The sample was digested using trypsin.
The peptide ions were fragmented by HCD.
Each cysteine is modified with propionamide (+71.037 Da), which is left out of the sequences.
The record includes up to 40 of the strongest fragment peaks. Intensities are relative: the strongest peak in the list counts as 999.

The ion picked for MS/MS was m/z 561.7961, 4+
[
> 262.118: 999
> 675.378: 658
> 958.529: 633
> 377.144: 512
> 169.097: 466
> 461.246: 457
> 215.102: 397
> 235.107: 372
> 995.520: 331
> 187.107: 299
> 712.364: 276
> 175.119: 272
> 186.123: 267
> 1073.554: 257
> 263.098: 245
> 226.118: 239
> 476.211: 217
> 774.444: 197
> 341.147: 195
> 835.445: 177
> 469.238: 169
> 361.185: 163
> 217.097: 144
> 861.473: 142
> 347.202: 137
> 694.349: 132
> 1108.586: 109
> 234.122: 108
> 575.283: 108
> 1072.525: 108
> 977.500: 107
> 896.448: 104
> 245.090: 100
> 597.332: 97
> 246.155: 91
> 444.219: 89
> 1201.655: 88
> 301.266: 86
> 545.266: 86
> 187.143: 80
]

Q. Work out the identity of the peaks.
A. {"175.119": "y1", "187.107": "a2", "215.102": "b2", "226.118": "int(PQ)", "234.122": "int(FN-CO)", "246.155": "y2", "262.118": "int(FN)", "341.147": "int(PQD)", "347.202": "y3", "361.185": "int(FNV)", "377.144": "int(DFN)", "444.219": "y4-NH3", "461.246": "y4", "469.238": "int(PQDK)", "476.211": "b4", "545.266": "y5-NH3", "575.283": "b5", "597.332": "int(PQDKK)", "675.378": "y6", "712.364": "int(PQDKKD)", "774.444": "y7", "835.445": "y15 2+", "861.473": "y8", "958.529": "y9", "1073.554": "y10", "1201.655": "y11"}

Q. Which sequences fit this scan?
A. VDFNVPQDKKDPSVITNTAR
Certainty: very high

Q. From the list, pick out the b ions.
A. b2, b4 and b5.

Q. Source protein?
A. Phosphoglycerate kinase (PANT1444_LOCUS7627, A0A7S0HHM6, Phaeocystis antarctica), residues 34 to 53 (other genes whose proteins hold it: 1).

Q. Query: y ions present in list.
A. y1, y2, y3, y4, y6, y7, y8, y9, y10, y11 and y15.

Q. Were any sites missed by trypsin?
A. The chain stayed uncut after K9 and K10, which makes 2.